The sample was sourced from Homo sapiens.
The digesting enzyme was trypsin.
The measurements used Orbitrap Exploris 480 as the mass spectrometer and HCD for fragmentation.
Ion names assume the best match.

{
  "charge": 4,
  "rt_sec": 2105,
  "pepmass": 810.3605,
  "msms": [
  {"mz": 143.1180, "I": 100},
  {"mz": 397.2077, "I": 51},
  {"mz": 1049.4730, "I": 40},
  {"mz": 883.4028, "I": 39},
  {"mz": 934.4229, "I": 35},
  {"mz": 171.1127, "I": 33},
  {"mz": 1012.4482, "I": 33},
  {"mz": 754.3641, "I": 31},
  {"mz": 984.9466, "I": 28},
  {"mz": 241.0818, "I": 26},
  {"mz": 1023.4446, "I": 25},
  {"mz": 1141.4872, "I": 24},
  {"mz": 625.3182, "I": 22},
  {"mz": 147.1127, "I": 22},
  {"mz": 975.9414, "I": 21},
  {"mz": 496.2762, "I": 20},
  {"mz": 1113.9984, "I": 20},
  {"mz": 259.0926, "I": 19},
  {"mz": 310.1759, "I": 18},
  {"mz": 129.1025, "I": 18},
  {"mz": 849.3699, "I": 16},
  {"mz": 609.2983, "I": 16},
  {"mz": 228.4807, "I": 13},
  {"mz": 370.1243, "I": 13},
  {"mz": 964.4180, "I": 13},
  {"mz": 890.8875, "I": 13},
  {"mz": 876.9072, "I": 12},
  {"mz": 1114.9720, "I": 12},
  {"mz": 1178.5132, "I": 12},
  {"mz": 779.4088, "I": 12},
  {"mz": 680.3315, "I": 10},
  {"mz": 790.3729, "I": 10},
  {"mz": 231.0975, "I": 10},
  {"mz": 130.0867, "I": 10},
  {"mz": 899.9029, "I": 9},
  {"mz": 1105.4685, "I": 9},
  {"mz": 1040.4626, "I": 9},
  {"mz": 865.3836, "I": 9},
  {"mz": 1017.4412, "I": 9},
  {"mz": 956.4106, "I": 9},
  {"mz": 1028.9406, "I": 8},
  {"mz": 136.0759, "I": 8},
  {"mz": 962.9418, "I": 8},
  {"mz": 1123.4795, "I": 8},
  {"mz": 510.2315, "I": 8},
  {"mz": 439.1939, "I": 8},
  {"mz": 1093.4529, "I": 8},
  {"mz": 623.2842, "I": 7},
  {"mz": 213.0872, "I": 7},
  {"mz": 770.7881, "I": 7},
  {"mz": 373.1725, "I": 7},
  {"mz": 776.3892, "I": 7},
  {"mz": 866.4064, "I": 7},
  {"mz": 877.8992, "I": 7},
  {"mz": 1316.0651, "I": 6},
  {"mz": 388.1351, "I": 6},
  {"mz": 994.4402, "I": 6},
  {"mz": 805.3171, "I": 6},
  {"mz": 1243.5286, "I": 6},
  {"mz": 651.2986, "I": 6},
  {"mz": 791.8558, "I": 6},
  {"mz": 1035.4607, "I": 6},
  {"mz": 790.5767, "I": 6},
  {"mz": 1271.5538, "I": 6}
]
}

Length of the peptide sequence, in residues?
28 amino acid residues.

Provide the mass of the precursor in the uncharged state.
3237.413 Da, found by subtracting 1.00728 from the m/z and multiplying the difference by 4.

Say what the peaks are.
y1+ +K 147.1127
y2+ +Y 310.1759
y3+ +S 397.2077
y4+ +V 496.2762
y5+ +E 625.3182
y6+ +E 754.3641
y7+ +E 883.4028
y8+ +E 1012.4482
y9+ +E 1141.4872
y26+++ 1023.4446
b2+ +AV 171.1127
b4+ +SD 373.1725
b6+ +VH 609.2983
b7+ +A 680.3315
b8+ +V 779.4088
b16++ 876.9072
b17++ +D 934.4229
b17+++ 623.2842
b18++ +T 984.9466
b19++ +E 1049.4730
b20++ +E 1113.9984
b21++ +E 1178.5132
y1-H2O+ 129.1025
y1-NH3+ 130.0867
y9-H2O+ 1123.4795
b18-H2O++ 975.9414
b19-H2O++ 1040.4626
b20-NH3++ 1105.4685
a2+ 143.1180
int(TE-H2O) 213.0872
int(TE) 231.0975
int(EE-H2O) 241.0818
int(EE) 259.0926
int(EEE-H2O) 370.1243
int(EEE) 388.1351
int(SDVH) 439.1939
imm. Y 136.0759

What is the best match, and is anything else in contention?
AVSDVHAVKEDRENSDDTEEEEEEVSYK - 99%